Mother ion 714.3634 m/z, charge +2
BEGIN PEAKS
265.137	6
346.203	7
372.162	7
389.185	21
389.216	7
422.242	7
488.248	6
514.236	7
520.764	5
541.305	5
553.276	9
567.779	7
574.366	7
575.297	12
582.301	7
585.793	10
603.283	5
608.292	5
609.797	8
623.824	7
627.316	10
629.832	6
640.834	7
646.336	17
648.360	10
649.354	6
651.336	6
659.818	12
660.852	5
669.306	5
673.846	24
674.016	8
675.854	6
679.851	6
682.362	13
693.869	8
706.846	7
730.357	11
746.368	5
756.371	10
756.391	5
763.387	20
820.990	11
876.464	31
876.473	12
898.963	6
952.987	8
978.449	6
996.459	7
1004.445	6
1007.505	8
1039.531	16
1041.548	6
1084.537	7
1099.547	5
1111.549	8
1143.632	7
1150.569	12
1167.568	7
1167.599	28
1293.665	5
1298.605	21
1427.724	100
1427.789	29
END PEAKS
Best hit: M[Oxidation]IQYLDNIHHK, secure
Chemical formula: C63H98N18O18S | Matched intensity: 38% | Backbone bonds with an ion: 7 of 10 | Order not fixed by the main ion series: N7-I8, H9-K11
Marked peaks: 372.162 (b_3-NH3), 389.185 (b_3), 575.297 (y_9-H2O(2+)), 640.834 (y_10(2+)), 648.360 (y_5), 682.362 (prec-CH4SO(2+)), 746.368 (y_6-NH3), 763.387 (y_6), 876.473 (y_7), 1007.505 (b_8), 1039.531 (y_8), 1150.569 (y_9-NH3), 1167.599 (y_9), 1427.724 (prec)

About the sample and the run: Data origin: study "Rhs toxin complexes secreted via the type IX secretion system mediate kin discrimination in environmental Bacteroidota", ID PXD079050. The sample was prepared from Chryseobacterium nematophagum. Overnight culture supernatants were filtered and proteins precipitated with TCA, then digested with trypsin by FASP. Peptides were run by nanoLC on a C18 Aurora column coupled to a timsTOF HT in DDA-PASEF mode. Recorded for this sample: material: culture supernatant (secreted proteins); time: overnight culture; extract: TCA precipitation. The proteins underwent trypsin digestion. Data were collected on timsTOF HT.